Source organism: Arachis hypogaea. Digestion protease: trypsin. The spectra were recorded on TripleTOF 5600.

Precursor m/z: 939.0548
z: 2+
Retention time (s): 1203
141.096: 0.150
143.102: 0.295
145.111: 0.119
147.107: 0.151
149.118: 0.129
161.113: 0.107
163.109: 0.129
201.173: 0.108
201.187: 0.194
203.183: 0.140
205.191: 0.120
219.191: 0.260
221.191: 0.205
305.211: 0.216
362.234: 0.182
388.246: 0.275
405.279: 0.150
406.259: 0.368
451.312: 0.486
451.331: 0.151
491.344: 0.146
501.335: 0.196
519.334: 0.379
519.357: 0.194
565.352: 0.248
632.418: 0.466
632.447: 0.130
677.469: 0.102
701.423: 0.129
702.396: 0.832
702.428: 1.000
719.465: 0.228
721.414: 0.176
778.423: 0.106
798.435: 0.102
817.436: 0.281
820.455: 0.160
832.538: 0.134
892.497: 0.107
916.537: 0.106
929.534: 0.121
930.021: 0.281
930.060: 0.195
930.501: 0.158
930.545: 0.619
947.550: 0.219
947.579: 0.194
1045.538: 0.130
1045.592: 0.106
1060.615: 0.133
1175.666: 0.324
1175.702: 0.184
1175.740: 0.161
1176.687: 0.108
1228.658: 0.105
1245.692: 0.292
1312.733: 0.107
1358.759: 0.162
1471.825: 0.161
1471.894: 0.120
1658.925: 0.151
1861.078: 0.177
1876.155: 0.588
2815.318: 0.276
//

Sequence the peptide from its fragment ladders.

The precursor ion (m/z 939.0548, charge 2+) has a neutral mass of 1876.095 Da.

y ladder, starting at 19.018 for water plus a proton, read from the C-terminus:
y1 451.312: +432.294 = K(+304.21)
y2 565.352: +114.040 = N
y3 702.428: +137.076 = H
y4 817.436: +115.008 = a mass that would fit D
y6 1045.538: +228.102 = maybe D + L/I, or E + V, or M + P, or N + N; order not shown
y? 1471.825: +426.287 = a stretch that the mass alone does not identify
The gap from the last y ion to the whole peptide (MH+) is 405.28, which corresponds to T with the terminal +304.21

b ladder, starting at 1.007 for a proton, read from the N-terminus:
b1 406.259: +405.252 = T with the terminal +304.21
b2 519.334: +113.075 = L/I
b3 632.418: +113.084 = L/I
b4 719.465: +87.047 = S
b5 832.538: +113.073 = L/I
b6 947.579: +115.041 = D
b? 1312.733: +365.154 = a stretch that the mass alone does not identify
Spacing between the final b ion and MH+ minus water: 546.36 = maybe K(+304.21) + N; order not shown

Joining the ladders at b 947.579 and y 817.436: 113.09 = L/I

What the steps support is [iTRAQ8plex]-TLLSLDL{115.008}HNK[iTRAQ8plex]; they leave the rest open. Each L may be isoleucine.

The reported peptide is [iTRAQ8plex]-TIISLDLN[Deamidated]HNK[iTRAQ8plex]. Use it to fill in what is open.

115.008: N[Deamidated], 115.027 by calculation
The peptide's calculated mass is 1876.088 Da.

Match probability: 99%
Fragment annotation: 305.21 = cleaved tag, 406.26 = b1, 451.31 = y1, 491.34 = a2, 501.34 = b2-H2O, 519.33 = b2, 565.35 = y2, 632.42 = b3, 702.43 = y3, 719.47 = b4, 817.44 = y4, 832.54 = b5, 930.06 = parent-H2O++, 930.55 = y5, 947.58 = b6, 1045.54 = y6, 1175.67 = b8, 1228.66 = y8-NH3, 1245.69 = y8, 1312.73 = b9, 1358.76 = y9, 1471.83 = y10